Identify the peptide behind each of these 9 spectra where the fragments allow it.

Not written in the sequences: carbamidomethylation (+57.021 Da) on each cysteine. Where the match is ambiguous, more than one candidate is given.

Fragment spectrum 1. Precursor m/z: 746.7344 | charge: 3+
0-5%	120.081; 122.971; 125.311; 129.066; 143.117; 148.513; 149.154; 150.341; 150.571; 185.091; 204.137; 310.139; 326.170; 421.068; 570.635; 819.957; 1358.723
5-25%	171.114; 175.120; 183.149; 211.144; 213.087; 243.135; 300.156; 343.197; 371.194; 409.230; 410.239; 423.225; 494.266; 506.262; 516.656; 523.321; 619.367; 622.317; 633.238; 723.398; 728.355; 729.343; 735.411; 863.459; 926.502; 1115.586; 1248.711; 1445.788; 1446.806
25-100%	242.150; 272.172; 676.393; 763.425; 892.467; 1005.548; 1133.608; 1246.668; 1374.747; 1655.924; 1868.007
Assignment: AGLEPDPLAQIQIESGPLHPR, very strong, 99%
Modifications: none; Precursor error: +0.4 ppm
Ions assigned: 1655.924 [y15], 1868.007 [y17], 1133.608 [y10], 892.467 [y8], 763.425 [y7], 1005.548 [y9], 242.150 [b3], 1374.747 [y12], 272.172 [y2], 676.393 [y6], 371.194 [b4], 723.398 [y13 2+], 1445.788 [y13], 622.317 [internal PDPLAQ], 410.239 [internal PLAQ], 1115.586 [y10-H2O], 343.197 [a4], 409.230 [y3], 494.266 [y9-H2O 2+], 619.367 [y5], 213.087 [internal PD], 523.321 [internal PLAQI], 300.156 [internal GLE], 183.149 [internal PL-CO], 211.144 [internal PL], 175.120 [y1], 243.135 [internal LE], 423.225 [internal PDPL], 171.114 [internal GL], 310.139 [internal PDP], 819.957 [y15-NH3 2+], 143.117 [internal GL-CO], 185.091 [internal PD-CO], 326.170 [internal DPL], 129.066 [b2]

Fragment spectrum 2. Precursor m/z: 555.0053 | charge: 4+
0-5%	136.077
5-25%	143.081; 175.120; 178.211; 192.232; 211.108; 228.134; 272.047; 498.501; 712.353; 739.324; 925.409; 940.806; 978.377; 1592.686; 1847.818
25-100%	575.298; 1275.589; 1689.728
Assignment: VQAAASPDSDERYDHPAMTR, strong, 90%
Modifications: none; Precursor error: +0.2 ppm; Organism: Trichoplusia ni
Ions assigned: 1689.728 [y14], 1275.589 [y10], 575.298 [y5], 228.134 [b2], 712.353 [y6], 1592.686 [y13], 1847.818 [y16], 143.081 [internal AA], 211.108 [b2-NH3], 175.120 [y1], 739.324 [y12 2+], 136.077 [immonium Y]

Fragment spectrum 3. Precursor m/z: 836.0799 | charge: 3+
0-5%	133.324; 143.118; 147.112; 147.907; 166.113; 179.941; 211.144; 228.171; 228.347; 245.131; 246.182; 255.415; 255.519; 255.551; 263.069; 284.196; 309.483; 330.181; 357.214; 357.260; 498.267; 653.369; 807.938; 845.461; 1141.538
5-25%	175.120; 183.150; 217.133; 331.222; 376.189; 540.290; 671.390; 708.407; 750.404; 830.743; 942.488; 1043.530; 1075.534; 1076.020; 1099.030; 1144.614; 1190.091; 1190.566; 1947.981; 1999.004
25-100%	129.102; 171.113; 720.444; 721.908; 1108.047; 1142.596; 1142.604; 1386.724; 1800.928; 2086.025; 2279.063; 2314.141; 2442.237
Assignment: KVESDM[Oxidation]EGGDTPALYQVLPERR, strong, 90%
Modifications: oxidation on M6; Precursor error: +0.4 ppm
Ions assigned: 2279.063 [y20], 721.908 [y12 2+], 2314.141 [b21-H2O], 2086.025 [y19-CH4SO], 1800.928 [y16], 175.120 [y1], 1999.004 [y18-CH4SO], 540.290 [y4-NH3], 671.390 [y11 2+], 1947.981 [y17], 331.222 [y2], 1075.534 [y19 2+], 807.938 [y14 2+], 228.171 [b2], 653.369 [y5-NH3], 357.214 [b3], 211.144 [b2-NH3], 166.113 [y2 2+]

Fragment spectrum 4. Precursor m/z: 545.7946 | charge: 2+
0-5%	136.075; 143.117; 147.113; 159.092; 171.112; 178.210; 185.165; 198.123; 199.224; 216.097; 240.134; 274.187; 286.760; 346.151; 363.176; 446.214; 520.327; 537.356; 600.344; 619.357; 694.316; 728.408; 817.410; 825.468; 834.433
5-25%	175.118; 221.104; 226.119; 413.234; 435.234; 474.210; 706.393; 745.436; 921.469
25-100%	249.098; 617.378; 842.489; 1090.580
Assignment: [Gln->pyro-Glu]-QHPQPFVVR, very strong, 99%
Modifications: cyclisation to pyroglutamate on the N-terminus; Precursor error: +2.5 ppm; Organism: Trichoplusia ni
Ions assigned: 842.489 [y7], 617.378 [y5], 249.098 [b2], 1090.580 [prec], 221.104 [a2], 226.119 [internal PQ], 474.210 [b4], 745.436 [y6], 175.118 [y1], 413.234 [y7-NH3 2+], 363.176 [internal HPQ], 446.214 [a4], 198.123 [internal PQ-CO], 728.408 [y6-NH3], 274.187 [y2], 346.151 [b3], 520.327 [y4], 825.468 [y7-NH3]

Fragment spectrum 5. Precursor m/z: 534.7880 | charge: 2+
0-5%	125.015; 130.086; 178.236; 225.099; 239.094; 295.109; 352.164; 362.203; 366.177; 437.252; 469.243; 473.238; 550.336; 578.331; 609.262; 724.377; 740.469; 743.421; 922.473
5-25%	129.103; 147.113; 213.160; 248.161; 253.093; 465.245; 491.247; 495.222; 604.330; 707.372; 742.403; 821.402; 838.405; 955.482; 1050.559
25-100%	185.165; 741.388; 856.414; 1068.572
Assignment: LVDHLENTK, very strong, 99%
Modifications: none; Precursor error: +0.3 ppm
Ions assigned: 856.414 [y7], 1068.572 [prec], 741.388 [y6], 185.165 [a2], 955.482 [y8], 604.330 [y5], 129.103 [y1-H2O], 491.247 [y4], 838.405 [y7-H2O], 213.160 [b2], 147.113 [y1], 248.161 [y2], 253.093 [internal DH], 707.372 [b6], 495.222 [internal DHLE], 465.245 [b4], 473.238 [y4-H2O], 437.252 [a4], 578.331 [b5], 550.336 [a5], 130.086 [y1-NH3], 362.203 [y3], 366.177 [internal DHL], 469.243 [y8-H2O 2+], 352.164 [internal VDH], 225.099 [internal DH-CO]

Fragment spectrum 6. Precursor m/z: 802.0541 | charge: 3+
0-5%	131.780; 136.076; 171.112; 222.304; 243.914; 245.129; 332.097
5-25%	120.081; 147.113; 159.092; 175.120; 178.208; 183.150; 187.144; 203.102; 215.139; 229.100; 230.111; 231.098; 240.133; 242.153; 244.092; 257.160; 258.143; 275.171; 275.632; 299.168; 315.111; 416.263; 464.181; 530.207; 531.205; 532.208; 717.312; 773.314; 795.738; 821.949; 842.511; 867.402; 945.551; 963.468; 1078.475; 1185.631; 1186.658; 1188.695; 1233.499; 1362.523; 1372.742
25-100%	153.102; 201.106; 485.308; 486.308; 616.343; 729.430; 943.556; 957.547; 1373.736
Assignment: LTGPCGMTEDGNEVTLIEAIQR, weak, 45%; alternatively LTGPCGMTEDGNEVTLLEAIQR, weak, 45%
I/L variants: identical fragment masses.
Ions assigned, assuming the first: 943.556 [y8], 729.430 [y6], 616.343 [y5], 842.511 [y7], 187.144 [a2], 215.139 [b2], 175.120 [y1], 717.312 [b7], 1233.499 [b12], 1362.523 [b13], 416.263 [y3], 315.111 [internal GPC]

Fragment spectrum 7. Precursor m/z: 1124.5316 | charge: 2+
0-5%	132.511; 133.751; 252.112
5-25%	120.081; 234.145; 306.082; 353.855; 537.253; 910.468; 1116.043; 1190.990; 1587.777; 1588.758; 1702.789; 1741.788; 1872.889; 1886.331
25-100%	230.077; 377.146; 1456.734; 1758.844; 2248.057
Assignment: NDFLGNMTTTSRPYISSESK, strong, 90%
Modifications: none; Precursor error: +0.4 ppm
Ions assigned: 2248.057 [prec], 1758.844 [y16], 377.146 [b3], 1456.734 [y13], 230.077 [b2], 120.081 [immonium F], 537.253 [y5], 1587.777 [y14], 234.145 [y2], 1741.788 [y16-NH3], 910.468 [y8]

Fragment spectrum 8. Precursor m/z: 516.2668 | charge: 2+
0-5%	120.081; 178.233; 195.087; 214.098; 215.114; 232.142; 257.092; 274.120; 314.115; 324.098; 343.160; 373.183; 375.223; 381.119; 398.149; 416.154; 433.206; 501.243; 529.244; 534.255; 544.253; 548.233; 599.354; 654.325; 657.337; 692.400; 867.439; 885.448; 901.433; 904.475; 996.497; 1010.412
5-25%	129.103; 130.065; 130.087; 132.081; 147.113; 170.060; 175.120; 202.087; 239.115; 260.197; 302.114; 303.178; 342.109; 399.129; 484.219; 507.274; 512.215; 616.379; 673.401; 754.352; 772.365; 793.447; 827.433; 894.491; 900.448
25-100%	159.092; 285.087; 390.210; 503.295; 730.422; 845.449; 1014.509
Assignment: WDGGIISAGR, very strong, 99%
Modifications: none; Precursor error: -0.5 ppm; Organism: Trichoplusia ni
Ions assigned: 730.422 [y8], 845.449 [y9], 503.295 [y5], 159.092 [immonium W], 390.210 [y4], 673.401 [y7], 616.379 [y6], 302.114 [b2], 827.433 [y9-H2O], 303.178 [y3], 175.120 [y1], 416.154 [b4], 501.243 [a5], 343.160 [internal DGGI], 274.120 [a2], 599.354 [y6-NH3], 373.183 [y4-NH3], 529.244 [b5], 398.149 [b4-H2O], 232.142 [y2], 215.114 [y2-NH3]

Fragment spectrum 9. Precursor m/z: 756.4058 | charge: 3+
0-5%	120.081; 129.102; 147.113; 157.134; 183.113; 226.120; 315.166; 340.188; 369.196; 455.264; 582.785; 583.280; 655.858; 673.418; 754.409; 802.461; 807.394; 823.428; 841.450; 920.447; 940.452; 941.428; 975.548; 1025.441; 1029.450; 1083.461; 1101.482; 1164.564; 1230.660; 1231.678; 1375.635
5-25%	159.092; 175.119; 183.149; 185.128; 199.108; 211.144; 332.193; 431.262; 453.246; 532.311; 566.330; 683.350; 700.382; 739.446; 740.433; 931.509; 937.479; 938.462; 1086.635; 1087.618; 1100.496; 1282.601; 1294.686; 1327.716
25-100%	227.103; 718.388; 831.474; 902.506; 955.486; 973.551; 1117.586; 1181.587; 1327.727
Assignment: IPQNITSSNPEIAAIWTVGQK, very strong, 98%
Modifications: none; Precursor error: -0.1 ppm; Organism: Trichoplusia ni
Ions assigned: 955.486 [b9], 1181.587 [b11], 718.388 [y6], 973.551 [y9], 902.506 [y8], 831.474 [y7], 227.103 [internal PE], 532.311 [y5], 183.149 [a2], 332.193 [y3], 1086.635 [y10], 566.330 [b5], 453.246 [b4], 938.462 [b9-NH3], 199.108 [internal PE-CO], 937.479 [b9-H2O], 431.262 [y4], 159.092 [immonium W], 211.144 [b2], 700.382 [y6-H2O], 185.128 [internal IA], 147.113 [y1], 129.102 [y1-H2O], 157.134 [internal IA-CO], 1164.564 [b11-NH3], 340.188 [internal PEI], 754.409 [b7], 823.428 [b8-H2O], 226.120 [internal PQ], 841.450 [b8], 315.166 [y3-NH3]

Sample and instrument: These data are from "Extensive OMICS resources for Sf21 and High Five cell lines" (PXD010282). The study's record names Spodoptera frugiperda and Trichoplusia ni. Digest: trypsin. Peaks come from MaxQuant's processed lists, in which most multiply charged fragments are given as 1+.